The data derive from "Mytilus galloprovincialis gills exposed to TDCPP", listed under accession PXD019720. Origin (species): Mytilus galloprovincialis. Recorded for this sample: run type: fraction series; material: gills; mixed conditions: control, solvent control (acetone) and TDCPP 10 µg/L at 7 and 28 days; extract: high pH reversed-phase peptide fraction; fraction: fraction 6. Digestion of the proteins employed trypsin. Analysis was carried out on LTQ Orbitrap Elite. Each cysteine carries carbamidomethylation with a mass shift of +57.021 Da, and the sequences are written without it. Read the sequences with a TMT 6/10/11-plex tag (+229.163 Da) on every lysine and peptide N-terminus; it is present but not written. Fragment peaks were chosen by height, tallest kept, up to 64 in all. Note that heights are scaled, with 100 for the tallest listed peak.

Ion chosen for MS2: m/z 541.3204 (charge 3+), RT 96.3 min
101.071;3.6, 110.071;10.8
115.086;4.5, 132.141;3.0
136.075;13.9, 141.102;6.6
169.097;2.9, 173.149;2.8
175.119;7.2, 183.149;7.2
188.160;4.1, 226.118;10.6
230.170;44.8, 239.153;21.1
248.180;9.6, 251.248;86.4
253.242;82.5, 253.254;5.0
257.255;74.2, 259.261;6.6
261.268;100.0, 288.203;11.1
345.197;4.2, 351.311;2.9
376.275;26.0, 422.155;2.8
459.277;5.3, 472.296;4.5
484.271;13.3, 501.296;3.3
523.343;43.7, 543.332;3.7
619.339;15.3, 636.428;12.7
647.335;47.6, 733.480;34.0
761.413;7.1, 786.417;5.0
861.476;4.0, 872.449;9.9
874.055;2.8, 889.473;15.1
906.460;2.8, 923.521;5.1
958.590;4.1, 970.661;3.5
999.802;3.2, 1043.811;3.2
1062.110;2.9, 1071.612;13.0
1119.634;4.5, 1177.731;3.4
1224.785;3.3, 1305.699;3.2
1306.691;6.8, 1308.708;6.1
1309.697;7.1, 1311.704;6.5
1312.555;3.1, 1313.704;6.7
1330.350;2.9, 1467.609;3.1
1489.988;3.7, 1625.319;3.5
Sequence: DRYPQPIFK
Estimated confidence: near certain, 99%
Could also be: none
Modified residues: only the fixed ones; Formula: C71[13C]8H122N16[15N]2O18; Calculated mass: 1620.9394 Da; Precursor mass error: +0.0 ppm; Protein: mRNA (guanine-N(7))-methyltransferase (MGAL_10B074667, A0A8B6EWS1); Protein positions: 163-171; Protein's organism: Mytilus galloprovincialis; Order taken from the database: none
What each peak is: 101.07 [Q immonium], 136.08 [Y immonium], 230.17 [intact tag], 345.20 [b1], 376.28 [y1], 484.27 [b2-NH3], 501.30 [b2], 523.34 [y2], 636.43 [y3], 647.34 [b3-NH3], 733.48 [y4], 761.41 [b4], 861.48 [a5], 872.45 [b5-NH3], 889.47 [b5], 958.59 [y6]